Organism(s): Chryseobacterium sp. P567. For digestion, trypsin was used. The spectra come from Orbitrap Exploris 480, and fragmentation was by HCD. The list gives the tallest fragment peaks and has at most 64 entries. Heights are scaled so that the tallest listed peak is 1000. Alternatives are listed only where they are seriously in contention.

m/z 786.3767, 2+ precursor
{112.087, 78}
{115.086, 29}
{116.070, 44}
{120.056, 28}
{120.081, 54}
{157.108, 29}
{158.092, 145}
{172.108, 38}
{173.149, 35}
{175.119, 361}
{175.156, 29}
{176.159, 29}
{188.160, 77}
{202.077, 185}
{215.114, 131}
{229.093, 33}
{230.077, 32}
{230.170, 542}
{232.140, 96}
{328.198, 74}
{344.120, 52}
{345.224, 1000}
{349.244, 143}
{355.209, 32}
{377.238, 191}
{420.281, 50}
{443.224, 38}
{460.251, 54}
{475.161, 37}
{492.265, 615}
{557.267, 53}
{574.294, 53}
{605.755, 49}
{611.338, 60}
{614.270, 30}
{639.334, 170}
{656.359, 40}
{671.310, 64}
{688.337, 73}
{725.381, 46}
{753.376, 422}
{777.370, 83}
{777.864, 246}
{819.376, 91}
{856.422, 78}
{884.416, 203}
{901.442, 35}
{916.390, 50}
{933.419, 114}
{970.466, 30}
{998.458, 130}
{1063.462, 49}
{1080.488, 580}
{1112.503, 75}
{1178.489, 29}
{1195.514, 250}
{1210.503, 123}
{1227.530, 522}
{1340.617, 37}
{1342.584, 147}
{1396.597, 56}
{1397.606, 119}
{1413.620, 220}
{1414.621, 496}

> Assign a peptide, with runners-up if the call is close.
[TMT6plex]-FDFNMNNDLGR (0.99)

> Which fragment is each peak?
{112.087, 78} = R-NH3 immonium
{115.086, 29} = ?
{116.070, 44} = ?
{120.056, 28} = ?
{120.081, 54} = F immonium
{157.108, 29} = y1-H2O
{158.092, 145} = y1-NH3
{172.108, 38} = ?
{173.149, 35} = ?
{175.119, 361} = y1
{175.156, 29} = ?
{176.159, 29} = ?
{188.160, 77} = ?
{202.077, 185} = ?
{215.114, 131} = y2-NH3
{229.093, 33} = internal-NN
{230.077, 32} = internal-ND
{230.170, 542} = cleaved tag
{232.140, 96} = y2
{328.198, 74} = y3-NH3
{344.120, 52} = internal-NND
{345.224, 1000} = y3
{349.244, 143} = a1
{355.209, 32} = ?
{377.238, 191} = b1
{420.281, 50} = ?
{443.224, 38} = y4-NH3
{460.251, 54} = y4
{475.161, 37} = internal-MNND
{492.265, 615} = b2
{557.267, 53} = y5-NH3
{574.294, 53} = y5
{605.755, 49} = ?
{611.338, 60} = a3
{614.270, 30} = ?
{639.334, 170} = b3
{656.359, 40} = ?
{671.310, 64} = y6-NH3
{688.337, 73} = y6
{725.381, 46} = a4
{753.376, 422} = b4
{777.370, 83} = prec-H2O++
{777.864, 246} = prec-NH3++
{819.376, 91} = y7
{856.422, 78} = a5
{884.416, 203} = b5
{901.442, 35} = ?
{916.390, 50} = y8-NH3
{933.419, 114} = y8
{970.466, 30} = a6
{998.458, 130} = b6
{1063.462, 49} = y9-NH3
{1080.488, 580} = y9
{1112.503, 75} = b7
{1178.489, 29} = y10-NH3
{1195.514, 250} = y10
{1210.503, 123} = b8-NH3
{1227.530, 522} = b8
{1340.617, 37} = b9
{1342.584, 147} = ?
{1396.597, 56} = ?
{1397.606, 119} = ?
{1413.620, 220} = ?
{1414.621, 496} = ?

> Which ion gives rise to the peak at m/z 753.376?
That's b4 at m/z 753.376, in other words the first 4 residues (FDFN), charge 1+.

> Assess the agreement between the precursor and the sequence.
Calculation gives m/z 786.3773, hence an error of -0.8 ppm.

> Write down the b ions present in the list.
b1, b2, b3, b4, b5, b6, b7, b8 and b9.

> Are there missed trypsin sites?
No, none.